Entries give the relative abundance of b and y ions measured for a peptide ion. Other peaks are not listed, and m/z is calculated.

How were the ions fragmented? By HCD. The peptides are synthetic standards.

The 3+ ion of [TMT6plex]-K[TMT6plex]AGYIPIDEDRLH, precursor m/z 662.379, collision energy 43
mass=156.08, height=86 = y1
mass=269.16, height=15 = y2
mass=294.22, height=19 = b1^2+
mass=329.74, height=17 = b2^2+
mass=358.25, height=100 = b3^2+
mass=425.26, height=34 = y3
mass=439.78, height=92 = b4^2+
mass=496.32, height=37 = b5^2+
mass=540.29, height=14 = y4
mass=544.85, height=2 = b6^2+
mass=587.43, height=17 = b1
mass=658.47, height=8 = b2
mass=658.90, height=6 = b8^2+
mass=669.33, height=27 = y5
mass=715.49, height=19 = b3
mass=723.42, height=7 = b9^2+
mass=780.94, height=2 = b10^2+
mass=784.36, height=15 = y6
mass=878.55, height=23 = b4
mass=897.44, height=8 = y7
mass=991.63, height=6 = b5
mass=994.50, height=24 = y8
mass=1327.66, height=2 = y11
mass=1398.70, height=2 = y12

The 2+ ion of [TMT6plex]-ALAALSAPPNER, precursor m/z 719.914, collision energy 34
mass=175.12, height=63 = y1
mass=301.21, height=100 = b1
mass=304.16, height=7 = y2
mass=414.29, height=87 = b2
mass=418.20, height=2 = y3
mass=485.33, height=80 = b3
mass=515.26, height=8 = y4
mass=556.37, height=85 = b4
mass=612.31, height=85 = y5
mass=669.45, height=60 = b5
mass=683.35, height=31 = y6
mass=756.48, height=63 = b6
mass=770.38, height=59 = y7
mass=827.52, height=56 = b7
mass=883.46, height=35 = y8
mass=924.57, height=2 = b8
mass=954.50, height=40 = y9
mass=1025.54, height=51 = y10
mass=1138.62, height=40 = y11
mass=1264.71, height=8 = b11

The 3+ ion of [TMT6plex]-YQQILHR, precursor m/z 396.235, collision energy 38
mass=156.59, height=14 = y2^2+
mass=175.12, height=98 = y1
mass=213.13, height=7 = y3^2+
mass=312.18, height=67 = y2
mass=393.23, height=95 = b1
mass=425.26, height=100 = y3
mass=521.29, height=74 = b2
mass=649.35, height=33 = b3
mass=666.40, height=3 = y5
mass=762.43, height=2 = b4

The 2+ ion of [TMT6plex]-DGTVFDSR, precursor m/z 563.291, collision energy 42
mass=175.12, height=14 = y1
mass=262.15, height=100 = y2
mass=345.20, height=9 = b1
mass=377.18, height=1 = y3
mass=402.22, height=3 = b2
mass=503.27, height=15 = b3
mass=602.33, height=11 = b4
mass=749.40, height=3 = b5
mass=781.38, height=6 = y7
mass=864.43, height=10 = b6

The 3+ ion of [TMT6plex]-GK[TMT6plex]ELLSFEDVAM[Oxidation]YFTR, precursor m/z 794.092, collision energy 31
mass=175.12, height=17 = y1
mass=387.25, height=17 = b3^2+
mass=443.79, height=33 = b4^2+
mass=500.33, height=67 = b5^2+
mass=543.85, height=33 = b6^2+
mass=617.38, height=33 = b7^2+
mass=681.91, height=50 = b8^2+
mass=739.42, height=100 = b9^2+
mass=788.95, height=33 = b10^2+
mass=824.47, height=33 = b11^2+
mass=897.99, height=17 = b12^2+
mass=903.44, height=17 = y7

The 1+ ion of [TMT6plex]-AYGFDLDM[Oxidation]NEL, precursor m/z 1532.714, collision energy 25
mass=301.21, height=12 = b1
mass=464.27, height=23 = b2
mass=521.29, height=9 = b3
mass=637.25, height=2 = y5
mass=668.36, height=20 = b4
mass=783.39, height=90 = b5
mass=896.47, height=33 = b6
mass=1011.50, height=100 = b7
mass=1069.45, height=3 = y9
mass=1158.53, height=13 = b8
mass=1232.51, height=13 = y10
mass=1272.58, height=9 = b9
mass=1401.62, height=27 = b10

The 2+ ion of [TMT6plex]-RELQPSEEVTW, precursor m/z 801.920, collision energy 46
mass=205.10, height=96 = y1
mass=306.14, height=31 = y2
mass=386.27, height=60 = b1
mass=427.26, height=42 = b5^2+
mass=470.77, height=58 = b6^2+
mass=515.31, height=42 = b2
mass=535.30, height=54 = b7^2+
mass=599.82, height=19 = b8^2+
mass=628.40, height=100 = b3
mass=756.46, height=94 = b4
mass=940.54, height=17 = b6
mass=1069.58, height=50 = b7
mass=1198.63, height=21 = b8

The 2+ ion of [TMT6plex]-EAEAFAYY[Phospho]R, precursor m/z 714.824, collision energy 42
mass=175.12, height=96 = y1
mass=359.21, height=76 = b1
mass=418.15, height=16 = y2
mass=430.25, height=33 = b2
mass=559.29, height=78 = b3
mass=581.21, height=13 = y3
mass=630.33, height=100 = b4
mass=652.25, height=19 = y4
mass=777.40, height=59 = b5
mass=799.32, height=9 = y5
mass=848.44, height=38 = b6
mass=870.35, height=23 = y6
mass=999.40, height=3 = y7
mass=1011.50, height=4 = b7
mass=1070.43, height=13 = y8

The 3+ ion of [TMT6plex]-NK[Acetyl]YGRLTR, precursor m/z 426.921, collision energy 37
mass=175.12, height=100 = y1
mass=257.66, height=24 = b2^2+
mass=276.17, height=24 = y2
mass=301.69, height=6 = y5^2+
mass=344.21, height=35 = b1
mass=383.22, height=7 = y6^2+
mass=389.25, height=47 = y3
mass=445.76, height=38 = b5^2+
mass=468.27, height=16 = y7^2+
mass=514.32, height=91 = b2
mass=677.38, height=11 = b3
mass=734.40, height=13 = b4

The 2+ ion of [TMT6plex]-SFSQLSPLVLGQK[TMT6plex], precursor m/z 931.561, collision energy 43
mass=317.20, height=58 = b1
mass=376.28, height=55 = y1
mass=464.27, height=41 = b2
mass=504.33, height=17 = y2
mass=551.30, height=50 = b3
mass=561.36, height=67 = y3
mass=674.44, height=50 = y4
mass=679.36, height=100 = b4
mass=773.51, height=18 = y5
mass=792.45, height=49 = b5
mass=879.48, height=51 = b6
mass=886.59, height=5 = y6
mass=976.53, height=3 = b7
mass=983.65, height=27 = y7
mass=1070.68, height=12 = y8
mass=1089.61, height=14 = b8
mass=1183.76, height=3 = y9
mass=1188.68, height=10 = b9
mass=1301.77, height=2 = b10
mass=1398.85, height=2 = y11

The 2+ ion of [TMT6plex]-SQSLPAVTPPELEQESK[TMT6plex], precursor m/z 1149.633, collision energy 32
mass=317.20, height=15 = b1
mass=376.28, height=16 = y1
mass=445.26, height=30 = b2
mass=463.31, height=30 = y2
mass=532.29, height=97 = b3
mass=592.35, height=14 = y3
mass=594.82, height=1 = y8^2+
mass=643.35, height=13 = y9^2+
mass=645.38, height=100 = b4
mass=720.41, height=21 = y4
mass=742.43, height=9 = b5
mass=813.47, height=38 = b6
mass=849.45, height=13 = y5
mass=912.54, height=34 = b7
mass=962.54, height=13 = y6
mass=1013.58, height=32 = b8
mass=1091.58, height=4 = y7
mass=1188.63, height=20 = y8
mass=1285.68, height=97 = y9
mass=1386.73, height=24 = y10
mass=1485.80, height=5 = y11
mass=1556.84, height=4 = y12
mass=1653.89, height=31 = y13
mass=1766.97, height=1 = y14
mass=1854.01, height=1 = y15

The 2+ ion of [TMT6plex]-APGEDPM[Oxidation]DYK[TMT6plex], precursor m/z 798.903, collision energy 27
mass=301.21, height=63 = b1
mass=376.28, height=8 = y1
mass=398.26, height=1 = b2
mass=449.73, height=2 = y5^2+
mass=455.28, height=1 = b3
mass=539.34, height=56 = y2
mass=584.32, height=9 = b4
mass=648.80, height=39 = y9^2+
mass=654.37, height=3 = y3
mass=699.35, height=100 = b5
mass=898.45, height=67 = y5
mass=1013.48, height=5 = y6
mass=1058.47, height=27 = b8
mass=1199.55, height=2 = y8
mass=1221.53, height=2 = b9
mass=1296.60, height=31 = y9

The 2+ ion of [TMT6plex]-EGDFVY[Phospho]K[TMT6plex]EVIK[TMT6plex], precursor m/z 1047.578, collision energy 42
mass=359.21, height=30 = b1
mass=376.28, height=67 = y1
mass=416.23, height=13 = b2
mass=489.36, height=31 = y2
mass=531.26, height=100 = b3
mass=588.43, height=16 = y3
mass=678.33, height=30 = b4
mass=717.47, height=11 = y4
mass=753.87, height=7 = b8^2+
mass=777.40, height=20 = b5
mass=782.45, height=5 = y8^2+
mass=1020.43, height=6 = b6
mass=1074.73, height=6 = y5
mass=1506.73, height=6 = b8

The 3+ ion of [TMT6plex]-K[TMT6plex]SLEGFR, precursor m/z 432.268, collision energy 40
mass=175.12, height=100 = y1
mass=294.22, height=9 = b1^2+
mass=322.19, height=6 = y2
mass=337.73, height=28 = b2^2+
mass=379.21, height=59 = y3
mass=394.28, height=27 = b3^2+
mass=458.80, height=57 = b4^2+
mass=487.31, height=49 = b5^2+
mass=508.25, height=17 = y4
mass=587.43, height=2 = b1
mass=621.34, height=10 = y5
mass=708.37, height=31 = y6
mass=916.59, height=1 = b4
mass=973.61, height=3 = b5